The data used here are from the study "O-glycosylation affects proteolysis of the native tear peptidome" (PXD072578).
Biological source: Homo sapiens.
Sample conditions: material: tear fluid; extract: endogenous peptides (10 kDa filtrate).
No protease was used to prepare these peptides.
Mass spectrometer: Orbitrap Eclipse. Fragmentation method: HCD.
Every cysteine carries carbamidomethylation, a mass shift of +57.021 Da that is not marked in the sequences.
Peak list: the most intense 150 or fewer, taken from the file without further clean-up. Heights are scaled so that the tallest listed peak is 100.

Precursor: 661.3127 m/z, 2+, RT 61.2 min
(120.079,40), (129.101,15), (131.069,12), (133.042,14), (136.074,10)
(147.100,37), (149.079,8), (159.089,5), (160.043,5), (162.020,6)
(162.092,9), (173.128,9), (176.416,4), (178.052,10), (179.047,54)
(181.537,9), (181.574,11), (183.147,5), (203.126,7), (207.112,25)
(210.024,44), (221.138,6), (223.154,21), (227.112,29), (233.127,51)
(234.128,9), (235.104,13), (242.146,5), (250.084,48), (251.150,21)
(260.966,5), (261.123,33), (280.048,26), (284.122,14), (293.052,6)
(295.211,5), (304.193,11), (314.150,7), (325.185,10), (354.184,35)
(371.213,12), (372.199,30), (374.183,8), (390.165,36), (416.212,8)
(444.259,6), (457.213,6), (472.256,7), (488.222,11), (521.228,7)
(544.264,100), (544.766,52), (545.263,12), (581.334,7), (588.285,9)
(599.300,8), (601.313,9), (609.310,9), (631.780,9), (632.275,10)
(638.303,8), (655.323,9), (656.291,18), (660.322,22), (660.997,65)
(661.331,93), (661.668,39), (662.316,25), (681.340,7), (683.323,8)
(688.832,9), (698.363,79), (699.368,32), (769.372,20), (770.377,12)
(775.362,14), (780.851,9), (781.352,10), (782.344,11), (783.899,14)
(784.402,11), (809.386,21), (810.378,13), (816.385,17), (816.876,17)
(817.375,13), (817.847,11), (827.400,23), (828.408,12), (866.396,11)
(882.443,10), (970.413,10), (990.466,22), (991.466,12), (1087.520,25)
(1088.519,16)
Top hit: FSPYEPLNFHA
Match probability: 99%
Modifications: none | Formula: C64H84N14O17 | Bonds covered: 8 of 10 | Stretches of unproven order: F1-S2, H10-A11
What each peak is: 120.079 Imm-F; 136.074 Imm-Y; 207.112 a2+; 227.112 y2+; 235.104 b2+; 314.150 b3-H2O+; 325.185 int. PLN; 374.183 y3+; 390.165 int. PYE; 472.256 int. PLNF; 488.222 y4+; 544.264 y9++; 544.766 y9++ M+1; 545.263 y9++ M+2; 601.313 y5+; 609.310 int. PLNFH; 681.340 y6-NH3+; 698.363 y6+; 699.368 y6+ M+1; 809.386 y7-H2O+; 810.378 y7-NH3+; 816.385 b7-H2O+; 827.400 y7+; 828.408 y7+ M+1; 990.466 y8+; 991.466 y8+ M+1; 1087.520 y9+; 1088.519 y9+ M+1